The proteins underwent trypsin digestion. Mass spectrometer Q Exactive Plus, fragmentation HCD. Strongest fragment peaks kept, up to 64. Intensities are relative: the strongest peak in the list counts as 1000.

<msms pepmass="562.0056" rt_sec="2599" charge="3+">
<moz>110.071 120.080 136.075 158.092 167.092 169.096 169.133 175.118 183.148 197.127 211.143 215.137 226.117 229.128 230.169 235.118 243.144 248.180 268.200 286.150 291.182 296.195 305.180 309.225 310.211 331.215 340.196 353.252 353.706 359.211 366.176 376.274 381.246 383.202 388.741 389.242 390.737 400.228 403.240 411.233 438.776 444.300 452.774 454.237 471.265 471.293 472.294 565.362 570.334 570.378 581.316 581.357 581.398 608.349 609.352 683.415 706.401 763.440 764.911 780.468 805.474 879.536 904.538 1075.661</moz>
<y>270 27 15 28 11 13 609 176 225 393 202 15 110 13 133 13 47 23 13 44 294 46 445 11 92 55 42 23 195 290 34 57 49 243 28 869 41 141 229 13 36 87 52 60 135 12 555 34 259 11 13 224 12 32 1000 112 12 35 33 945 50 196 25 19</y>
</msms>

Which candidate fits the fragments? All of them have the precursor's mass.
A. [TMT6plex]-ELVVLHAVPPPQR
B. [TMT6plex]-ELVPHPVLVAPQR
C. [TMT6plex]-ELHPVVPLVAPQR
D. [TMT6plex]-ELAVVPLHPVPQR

C

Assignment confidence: 99%
What each peak is:
immonium H	110.071
y(1)-NH3	158.092
int AP	169.096
int PV-CO	169.133
y(1)	175.118
int PL-CO	183.148
int PV	197.127
int PL	211.143
int PQ	226.117
whole tag	230.169
int HP	235.118
y(2)-NH3	286.150
int PVV	296.195
b(3) 2+	305.180
int VPL	310.211
a(1)	331.215
b(4) 2+	353.706
b(1)	359.211
int PLVA	381.246
y(3)-NH3	383.202
y(7) 2+	390.737
y(3)	400.228
b(5) 2+	403.240
a(2)	444.300
b(6) 2+	452.774
y(4)-NH3	454.237
y(4)	471.265
b(2)	472.294
y(5)	570.334
a(3)	581.357
b(3)	609.352
y(6)	683.415
b(4)	706.401
y(7)-NH3	763.440
y(7)	780.468
b(5)	805.474
y(8)	879.536
b(6)	904.538
y(10)	1075.661